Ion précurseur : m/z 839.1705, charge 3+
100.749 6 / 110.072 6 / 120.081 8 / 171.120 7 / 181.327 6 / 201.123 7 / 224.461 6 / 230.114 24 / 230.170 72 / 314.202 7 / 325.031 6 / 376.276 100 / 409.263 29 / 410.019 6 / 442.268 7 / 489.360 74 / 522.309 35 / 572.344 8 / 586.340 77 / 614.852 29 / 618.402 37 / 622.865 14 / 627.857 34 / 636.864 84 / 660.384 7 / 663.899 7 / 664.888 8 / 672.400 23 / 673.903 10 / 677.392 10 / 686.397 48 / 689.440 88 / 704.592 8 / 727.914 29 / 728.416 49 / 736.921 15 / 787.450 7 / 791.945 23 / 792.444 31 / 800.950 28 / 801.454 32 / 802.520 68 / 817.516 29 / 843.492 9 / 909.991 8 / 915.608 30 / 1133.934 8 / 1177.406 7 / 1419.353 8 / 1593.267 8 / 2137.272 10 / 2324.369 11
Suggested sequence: [TMT6plex]-TK[TMT6plex]EPEQTVTQILAELK[TMT6plex]
ID confidence: very strong
Modified residues: a TMT 6/10/11-plex tag on the N-terminus, a TMT 6/10/11-plex tag on K2 and a TMT 6/10/11-plex tag on K16
Molecular formula: C104[13C]12H198N23[15N]3O34
Calculated mass: 2514.4877 Da
Precursor mass error: +0.8 ppm
Matched intensity: 81%
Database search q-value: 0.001
Protein match: Coiled-coil domain-containing protein 186 (Ccdc186, Q8C9S4)
Taxon: Mus musculus
Peaks accounted for:
| m/z | ion |
|---|---|
| 201.123 | int TV |
| 230.114 | int QT |
| 230.170 | tag ion |
| 376.276 | y1 |
| 409.263 | b3++ |
| 442.268 | int VTQI |
| 489.360 | y2 |
| 522.309 | b5++ |
| 586.340 | b6++ |
| 618.402 | y3 |
| 627.857 | b7-H2O++ |
| 636.864 | b7++ |
| 677.392 | b8-H2O++ |
| 686.397 | b8++ |
| 689.440 | y4 |
| 727.914 | b9-H2O++ |
| 728.416 | b9-H2O++ isotope |
| 736.921 | b9++ |
| 791.945 | b10-H2O++ |
| 792.444 | b10-NH3++ |
| 800.950 | b10++ |
| 801.454 | b10++ isotope |
| 802.520 | y5 |
| 817.516 | b3 |
| 915.608 | y6 |

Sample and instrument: Material from Mus musculus was analysed. Sample conditions: strain: C57BL/6 background; material: tibialis anterior muscle; health: mixed: healthy and Duchenne muscular dystrophy models; multiplexed genotypes: wild type, mdx, mdx52 (3 mice each); fraction: IEF fraction 69. Digested with trypsin. Instrument: Q Exactive; fragmentation: HCD.